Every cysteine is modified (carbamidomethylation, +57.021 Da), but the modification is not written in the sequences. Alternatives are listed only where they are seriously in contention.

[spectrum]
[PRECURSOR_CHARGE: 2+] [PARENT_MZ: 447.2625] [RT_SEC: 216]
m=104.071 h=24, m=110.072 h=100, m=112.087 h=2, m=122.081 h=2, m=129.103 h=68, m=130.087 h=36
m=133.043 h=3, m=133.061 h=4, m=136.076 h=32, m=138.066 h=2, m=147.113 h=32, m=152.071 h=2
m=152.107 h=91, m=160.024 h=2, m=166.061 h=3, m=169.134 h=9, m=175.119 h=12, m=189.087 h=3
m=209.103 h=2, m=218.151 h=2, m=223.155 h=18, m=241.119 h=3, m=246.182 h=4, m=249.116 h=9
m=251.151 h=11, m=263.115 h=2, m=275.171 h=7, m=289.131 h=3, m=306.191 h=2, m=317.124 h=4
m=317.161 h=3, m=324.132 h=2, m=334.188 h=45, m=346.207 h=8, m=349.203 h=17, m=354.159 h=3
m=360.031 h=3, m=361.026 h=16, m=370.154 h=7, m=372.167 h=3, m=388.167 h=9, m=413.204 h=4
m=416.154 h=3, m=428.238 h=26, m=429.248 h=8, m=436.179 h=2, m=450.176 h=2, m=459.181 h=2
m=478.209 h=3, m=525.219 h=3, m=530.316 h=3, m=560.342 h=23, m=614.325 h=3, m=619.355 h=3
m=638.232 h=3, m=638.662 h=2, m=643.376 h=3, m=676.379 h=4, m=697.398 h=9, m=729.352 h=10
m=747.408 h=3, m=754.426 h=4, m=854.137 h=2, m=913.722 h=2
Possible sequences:
1. K(cr)HITAGAK (99%)
Elemental formula: C40H68N12O11
Calculated monoisotopic mass: 892.5131 Da
Error: -2.9 ppm
Matched intensity: 56%
Bonds covered: 6 of 7
Source protein: Glyceraldehyde-3-phosphate dehydrogenase A (gapA, P0A9B4)
Location: 108-115
Measured neutral mass: 892.510 Da
Order not fixed by the main ion series: I3-T4
Ion assignments: imm. H (110.072); y1-H2O+ (129.103); b2+ (334.188); y1-NH3+ (130.087); y1+ (147.113); y6+ (560.342); internal HI-CO (223.155); y7++ (349.203); internal HI (251.151); y7+ (697.398); a1+ (169.134); y5-H2O+ (429.248); y4+ (346.207); y3+ (275.171); b6+ (676.379); b2-NH3+ (317.161); b7+ (747.408); b4-H2O+ (530.316); b5+ (619.355); y2+ (218.151); a2+ (306.191)

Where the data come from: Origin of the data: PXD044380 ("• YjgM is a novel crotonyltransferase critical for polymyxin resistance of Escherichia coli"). The sample material stems from Escherichia coli. Recorded for this sample: material: whole-cell protein; genotype: wild type; extract: crotonyl-lysine peptide enrichment. Protease for the digest: trypsin. Spectra from Q Exactive, fragmentation method HCD.